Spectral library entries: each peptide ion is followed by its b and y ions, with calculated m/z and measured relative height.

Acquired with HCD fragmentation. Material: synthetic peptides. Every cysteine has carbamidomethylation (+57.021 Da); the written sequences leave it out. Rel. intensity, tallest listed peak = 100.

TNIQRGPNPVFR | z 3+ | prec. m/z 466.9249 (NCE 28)
175.119 3 y1
216.098 27 b2
259.658 10 y4^2+
322.187 5 y2
329.182 3 b3
421.256 4 y3
471.767 16 y8^2+
518.309 26 y4
535.796 60 y9^2+
592.338 100 y10^2+
632.352 6 y5
649.360 21 y11^2+
670.363 2 b6
786.426 3 y7
881.459 1 b8

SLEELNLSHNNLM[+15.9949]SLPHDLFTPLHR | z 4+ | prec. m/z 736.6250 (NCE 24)
201.123 44 b2
261.661 3 y4^2+
330.166 11 b3
459.209 9 b4
522.315 6 y4
572.293 4 b5
616.830 11 y10^2+
623.362 3 y5
626.302 3 b11^2+
682.844 7 b12^2+
686.683 4 y17^3+
715.693 10 y18^3+
716.888 6 y12^2+
753.388 7 y19^3+
770.431 3 y6
790.406 11 y13^2+
791.402 26 y20^3+
799.420 1 b7
829.097 23 y21^3+
846.948 3 y14^2+
872.111 33 y22^3+
915.126 100 y23^3+
1232.653 1 y10

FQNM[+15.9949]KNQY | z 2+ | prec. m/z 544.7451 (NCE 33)
182.081 43 y1
276.134 100 b2
310.140 11 y2
390.177 70 b3
424.183 7 y3
454.208 18 b7^2+
537.213 14 b4
552.278 32 y4
665.308 12 b5
699.313 16 y5
779.350 25 b6
813.356 68 y6

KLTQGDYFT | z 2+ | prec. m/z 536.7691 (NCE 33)
120.066 100 y1
242.186 8 b2
267.134 25 y2
322.174 2 b6^2+
343.234 6 b3
471.293 4 b4
643.341 47 b6
806.404 65 b7
953.473 16 b8